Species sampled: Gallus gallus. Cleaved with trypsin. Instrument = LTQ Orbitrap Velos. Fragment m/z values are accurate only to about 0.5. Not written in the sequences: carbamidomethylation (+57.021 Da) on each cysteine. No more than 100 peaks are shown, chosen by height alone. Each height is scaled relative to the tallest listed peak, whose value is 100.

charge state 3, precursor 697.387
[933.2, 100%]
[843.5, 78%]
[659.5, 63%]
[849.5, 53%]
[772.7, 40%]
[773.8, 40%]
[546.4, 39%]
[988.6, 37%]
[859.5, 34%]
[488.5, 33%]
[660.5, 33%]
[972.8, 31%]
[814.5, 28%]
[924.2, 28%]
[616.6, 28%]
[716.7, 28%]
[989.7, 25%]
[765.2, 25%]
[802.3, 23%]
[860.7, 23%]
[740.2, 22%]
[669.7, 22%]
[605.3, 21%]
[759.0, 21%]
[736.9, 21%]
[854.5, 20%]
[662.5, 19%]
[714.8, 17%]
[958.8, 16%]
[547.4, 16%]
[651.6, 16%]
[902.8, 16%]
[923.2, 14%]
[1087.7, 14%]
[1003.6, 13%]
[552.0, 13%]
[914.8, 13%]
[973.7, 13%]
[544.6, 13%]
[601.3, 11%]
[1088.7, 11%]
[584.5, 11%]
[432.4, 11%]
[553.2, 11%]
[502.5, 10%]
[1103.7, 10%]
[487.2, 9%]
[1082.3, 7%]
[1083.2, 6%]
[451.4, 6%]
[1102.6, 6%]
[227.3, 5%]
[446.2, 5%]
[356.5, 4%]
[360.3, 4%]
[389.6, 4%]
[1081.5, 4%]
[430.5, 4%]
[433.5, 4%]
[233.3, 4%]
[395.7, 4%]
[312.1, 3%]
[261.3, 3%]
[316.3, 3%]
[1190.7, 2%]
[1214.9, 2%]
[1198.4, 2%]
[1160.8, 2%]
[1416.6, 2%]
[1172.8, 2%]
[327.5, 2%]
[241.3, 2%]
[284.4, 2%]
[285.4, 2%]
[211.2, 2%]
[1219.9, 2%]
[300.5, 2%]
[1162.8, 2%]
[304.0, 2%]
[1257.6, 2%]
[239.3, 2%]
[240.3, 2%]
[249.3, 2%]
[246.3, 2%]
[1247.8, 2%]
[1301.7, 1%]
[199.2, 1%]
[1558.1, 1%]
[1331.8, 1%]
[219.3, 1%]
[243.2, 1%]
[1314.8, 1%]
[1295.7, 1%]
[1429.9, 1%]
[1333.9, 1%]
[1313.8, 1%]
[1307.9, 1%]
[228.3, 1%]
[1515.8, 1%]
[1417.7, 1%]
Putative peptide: FIKGAVGCGIVESILNWVK
Assignment confidence: 0.99
Alternative assignments: nothing close
Cleavages seen: 12 of 18
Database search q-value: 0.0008
Protein: DNA topoisomerase 2-alpha (TOP2A, O42130)
Location: 399-417
Order not shown by the fragments: F1-I2, G4-G9
Annotation: {"659.5": "y5+", "772.7": "y6+", "546.4": "y4+", "988.6": "y8+", "859.5": "y7+", "660.5": "y5+ isotope", "972.8": "b18++", "616.6": "b12++ or b6+", "716.7": "b14++", "989.7": "y8+ isotope", "860.7": "y7+ isotope", "547.4": "y4+ isotope", "923.2": "b17++", "1087.7": "y9+", "1003.6": "b10+", "552.0": "b11++", "544.6": "y9++", "601.3": "y10++", "1088.7": "y9+ isotope", "432.4": "y3+", "502.5": "b10++", "1102.6": "b11+", "389.6": "b3+", "430.5": "y7++", "433.5": "y3+ isotope", "233.3": "a2+", "261.3": "b2+"}